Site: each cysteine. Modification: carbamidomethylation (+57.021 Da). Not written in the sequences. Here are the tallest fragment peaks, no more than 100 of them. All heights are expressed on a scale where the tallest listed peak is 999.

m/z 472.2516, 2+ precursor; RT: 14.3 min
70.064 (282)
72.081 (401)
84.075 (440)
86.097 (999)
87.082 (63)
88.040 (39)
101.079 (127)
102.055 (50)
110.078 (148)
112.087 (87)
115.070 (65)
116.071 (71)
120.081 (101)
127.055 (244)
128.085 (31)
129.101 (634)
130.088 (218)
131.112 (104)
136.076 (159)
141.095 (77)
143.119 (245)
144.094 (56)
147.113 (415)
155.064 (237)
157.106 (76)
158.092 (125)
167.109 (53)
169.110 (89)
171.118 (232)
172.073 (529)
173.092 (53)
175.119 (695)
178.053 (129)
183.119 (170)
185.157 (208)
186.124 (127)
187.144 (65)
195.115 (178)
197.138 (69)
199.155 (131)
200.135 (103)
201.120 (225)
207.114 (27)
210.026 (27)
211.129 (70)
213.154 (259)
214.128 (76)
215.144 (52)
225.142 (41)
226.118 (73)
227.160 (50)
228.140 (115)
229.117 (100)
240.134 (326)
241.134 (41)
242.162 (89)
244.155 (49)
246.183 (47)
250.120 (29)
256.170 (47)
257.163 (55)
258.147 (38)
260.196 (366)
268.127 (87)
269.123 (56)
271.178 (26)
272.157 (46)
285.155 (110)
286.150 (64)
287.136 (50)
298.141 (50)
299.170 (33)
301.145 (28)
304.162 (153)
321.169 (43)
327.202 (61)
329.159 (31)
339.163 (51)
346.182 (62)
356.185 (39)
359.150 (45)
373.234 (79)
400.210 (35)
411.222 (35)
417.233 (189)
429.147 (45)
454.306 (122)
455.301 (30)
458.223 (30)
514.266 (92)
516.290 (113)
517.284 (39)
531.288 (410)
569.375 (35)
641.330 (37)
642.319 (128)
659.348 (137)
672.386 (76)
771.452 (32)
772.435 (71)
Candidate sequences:
1. GNLQNLER, 0.98
Modified residues: none | Chemical formula: C38H66N14O14 | Monoisotopic mass: 942.4883 Da | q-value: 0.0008 | Protein: V-type proton ATPase subunit C 1 (Atp6v1c1, Q9Z1G3) | Residues: 148-155 | Neutral mass: 942.489 Da
Identified fragments: Imm-L/I = 86.10; Imm-E = 102.06; Imm-R-17 = 112.09; y1-17 = 158.09; b2 = 172.07; y1 = 175.12; a3 = 257.16; b3-17 = 268.13; b3 = 285.16; y2-18 = 286.15; y2-17 = 287.14; y2 = 304.16; y5-18^2+ = 321.17; y4-17 = 514.27; y4 = 531.29; y5-18 = 641.33; y5-17 = 642.32; y5 = 659.35; y6 = 772.44

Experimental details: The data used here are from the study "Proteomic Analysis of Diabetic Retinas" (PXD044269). The sample was obtained from Mus musculus. Proteins were subjected to digestion with trypsin. Data were collected on LTQ Orbitrap Velos.